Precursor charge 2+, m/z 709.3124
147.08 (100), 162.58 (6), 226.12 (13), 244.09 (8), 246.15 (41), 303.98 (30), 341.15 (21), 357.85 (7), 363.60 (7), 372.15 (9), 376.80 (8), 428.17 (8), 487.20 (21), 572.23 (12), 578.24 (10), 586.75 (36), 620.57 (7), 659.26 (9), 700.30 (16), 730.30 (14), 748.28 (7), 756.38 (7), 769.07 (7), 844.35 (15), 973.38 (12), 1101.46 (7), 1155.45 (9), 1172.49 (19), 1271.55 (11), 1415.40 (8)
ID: PQDSGSSANEQAVQ [0.99]
Theoretical neutral mass: 1416.6117 Da
Explained intensity: 67%
Cleavages seen: 11 of 13
Precursor neutral mass: 1416.610 Da
Fragment ions: 147.08 (y1); 226.12 (b2); 244.09 (int QD); 246.15 (y2); 341.15 (b3); 372.15 (int NEQ); 428.17 (b4); 572.23 (b6); 659.26 (b7); 700.30 (prec-H2O++); 730.30 (b8); 844.35 (b9); 973.38 (b10); 1101.46 (b11); 1155.45 (b12-NH3); 1172.49 (b12); 1271.55 (b13)

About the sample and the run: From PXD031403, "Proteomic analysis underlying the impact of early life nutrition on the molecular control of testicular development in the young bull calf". The analysed material came from Bos taurus. The protease used was trypsin. These are HCD spectra acquired on Q Exactive.